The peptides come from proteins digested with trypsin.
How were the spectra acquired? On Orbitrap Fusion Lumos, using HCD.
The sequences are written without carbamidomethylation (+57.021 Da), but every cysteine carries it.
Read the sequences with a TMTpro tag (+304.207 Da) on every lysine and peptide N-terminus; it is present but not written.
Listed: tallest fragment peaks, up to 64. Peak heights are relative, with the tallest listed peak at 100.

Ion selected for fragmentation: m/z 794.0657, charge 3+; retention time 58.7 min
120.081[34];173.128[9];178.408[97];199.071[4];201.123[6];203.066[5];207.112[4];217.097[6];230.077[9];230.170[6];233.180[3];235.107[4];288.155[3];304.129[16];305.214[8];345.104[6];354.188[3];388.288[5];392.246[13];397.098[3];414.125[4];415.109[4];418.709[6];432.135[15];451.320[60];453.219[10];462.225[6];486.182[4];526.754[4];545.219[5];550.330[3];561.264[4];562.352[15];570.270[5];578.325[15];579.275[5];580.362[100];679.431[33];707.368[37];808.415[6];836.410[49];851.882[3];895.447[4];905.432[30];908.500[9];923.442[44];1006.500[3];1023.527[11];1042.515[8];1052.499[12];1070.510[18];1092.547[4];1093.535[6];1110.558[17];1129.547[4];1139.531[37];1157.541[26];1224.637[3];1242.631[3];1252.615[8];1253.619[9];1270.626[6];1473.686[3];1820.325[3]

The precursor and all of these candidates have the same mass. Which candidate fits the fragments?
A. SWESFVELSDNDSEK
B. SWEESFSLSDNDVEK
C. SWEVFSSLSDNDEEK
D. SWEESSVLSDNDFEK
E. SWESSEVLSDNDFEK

Choose B, SWEESFSLSDNDVEK.

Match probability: 0.99
Ions assigned: y(1) at 451.32; y(2) at 580.36; y(3) at 679.43; y(5) at 908.50; y(6) at 1023.53; y(7) at 1110.56; b(1) at 392.25; b(2) at 578.33; b(3) at 707.37; b(4) at 836.41; b(5) at 923.44; b(6) at 1070.51; b(7) at 1157.54; b(8) at 1270.63; y(2)-H2O at 562.35; y(6)-NH3 at 1006.50; y(7)-H2O at 1092.55; y(7)-NH3 at 1093.54; b(5)-H2O at 905.43; b(6)-H2O at 1052.50; b(7)-H2O at 1139.53; b(8)-H2O at 1252.62; a(2) at 550.33; a(4) at 808.42; a(5) at 895.45; a(6) at 1042.52; a(7) at 1129.55; a(8) at 1242.63; int(SL-CO) at 173.13; int(SL) at 201.12; int(SD) at 203.07; int(SF-CO) at 207.11; int(SF-H2O) at 217.10; int(DN) at 230.08; int(SF) at 235.11; int(SLS) at 288.16; int(DND) at 345.10; int(SDND) at 432.14; imm F at 120.08; tag ion at 305.21; b(8)-H2O isotope at 1253.62